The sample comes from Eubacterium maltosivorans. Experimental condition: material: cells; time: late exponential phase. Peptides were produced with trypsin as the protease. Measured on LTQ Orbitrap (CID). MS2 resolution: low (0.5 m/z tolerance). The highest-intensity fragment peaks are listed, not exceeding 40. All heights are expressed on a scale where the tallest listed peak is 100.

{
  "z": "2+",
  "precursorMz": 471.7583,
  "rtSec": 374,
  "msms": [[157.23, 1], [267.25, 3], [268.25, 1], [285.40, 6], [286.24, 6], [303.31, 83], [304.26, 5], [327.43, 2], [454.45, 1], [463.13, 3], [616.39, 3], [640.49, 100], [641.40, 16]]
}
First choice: LGRPTDQR
Reliability: highly likely
Modifications: none | Chemical formula: C38H67N15O13 | Monoisotopic mass: 941.5043 Da | Mass error: -2.4 ppm | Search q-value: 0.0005 | Protein match: Large ribosomal subunit protein bL17 (rplQ, A0A4P9C891) | Protein positions: 7-14 | Residues whose order the peaks leave open: L1-R3, P4-D6, Q7-R8
Fragment assignments:
b6	640.49
y2	303.31
b6 13C	641.40
y2-H2O	285.40
prec-H2O^2	463.13
y5	616.39
b3	327.43
y1-H2O	157.23